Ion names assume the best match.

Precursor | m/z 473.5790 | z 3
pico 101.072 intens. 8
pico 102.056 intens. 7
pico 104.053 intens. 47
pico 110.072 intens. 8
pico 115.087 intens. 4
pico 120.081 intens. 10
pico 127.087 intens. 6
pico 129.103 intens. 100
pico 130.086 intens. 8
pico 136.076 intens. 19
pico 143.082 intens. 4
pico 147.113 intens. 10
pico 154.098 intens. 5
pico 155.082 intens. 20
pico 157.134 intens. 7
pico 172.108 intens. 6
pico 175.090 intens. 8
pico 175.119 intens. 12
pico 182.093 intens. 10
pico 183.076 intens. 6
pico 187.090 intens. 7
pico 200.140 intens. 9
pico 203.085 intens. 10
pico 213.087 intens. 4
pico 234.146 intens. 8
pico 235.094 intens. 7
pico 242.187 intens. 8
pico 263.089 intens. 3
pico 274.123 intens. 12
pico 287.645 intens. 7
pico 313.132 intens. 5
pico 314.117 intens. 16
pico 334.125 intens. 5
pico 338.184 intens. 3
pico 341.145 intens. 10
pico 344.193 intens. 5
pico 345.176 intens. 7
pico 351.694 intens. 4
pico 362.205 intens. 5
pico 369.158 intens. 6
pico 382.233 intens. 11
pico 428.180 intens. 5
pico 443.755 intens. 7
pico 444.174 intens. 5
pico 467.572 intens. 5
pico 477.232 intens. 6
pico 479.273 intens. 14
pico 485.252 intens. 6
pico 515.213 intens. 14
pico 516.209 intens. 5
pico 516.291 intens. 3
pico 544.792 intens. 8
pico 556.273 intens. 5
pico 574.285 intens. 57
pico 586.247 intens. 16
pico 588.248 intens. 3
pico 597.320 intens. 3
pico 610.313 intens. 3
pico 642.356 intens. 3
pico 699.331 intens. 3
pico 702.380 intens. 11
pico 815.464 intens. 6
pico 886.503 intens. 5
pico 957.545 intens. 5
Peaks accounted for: 147.113 -> y1+ +K | 234.146 -> y2+ +S | 362.205 -> y3+ +Q | 477.232 -> y4+ +D | 574.285 -> y5+ +P | 287.645 -> y5++ | 702.380 -> y6+ +K | 351.694 -> y6++ | 815.464 -> y7+ +L | 886.503 -> y8+ +A | 443.755 -> y8++ | 957.545 -> y9+ +A | 479.273 -> y9++ | 544.792 -> y10++ +M | 610.313 -> y11++ +M | 129.103 -> y1-H2O+ | 130.086 -> y1-NH3+ | 344.193 -> y3-H2O+ | 345.176 -> y3-NH3+ | 556.273 -> y5-H2O+ | 182.093 -> b2-H2O+ | 183.076 -> b2-NH3+ | 313.132 -> b3-H2O+ | 314.117 -> b3-NH3+ | 444.174 -> b4-H2O+ | 515.213 -> b5-H2O+ | 586.247 -> b6-H2O+ | 699.331 -> b7-H2O+ | 101.072 -> a1+ | 172.108 -> a2+ | 467.572 -> precursor-H2O+++ | 115.087 -> internal AA-CO | 143.082 -> internal AA | 175.090 -> internal AM-CO | 203.085 -> internal AM | 213.087 -> internal PD | 235.094 -> internal MM-CO | 242.187 -> internal LK | 263.089 -> internal MM | 274.123 -> internal MAA | 334.125 -> internal AMM | 341.145 -> internal PDQ | 428.180 -> internal PDQS | 104.053 -> Imm-M
Leading candidate: QAMMAALKPDQSK
Confidence: 99%
Next best: nothing close
PTMs: none; Formula: C59H103N17O19S2; Calculated monoisotopic mass: 1417.7058 Da; Precursor mass error: +6.6 ppm; Matched intensity: 76%; Backbone bonds with an ion: 11 of 12; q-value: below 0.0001; From protein: TnT (TpnT, A0A7D5FZP1); Stretches of unproven order: Q1-A2

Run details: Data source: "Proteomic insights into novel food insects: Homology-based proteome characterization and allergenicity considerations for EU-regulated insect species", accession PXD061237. Six edible insect species were profiled by nanoflow LC-MS/MS to build homology-based protein databases and detect allergens. The design compares species rather than treatments. Conditions of this sample: material: dried whole insect powder. The digestion used trypsin. Analysis was carried out on Q Exactive HF.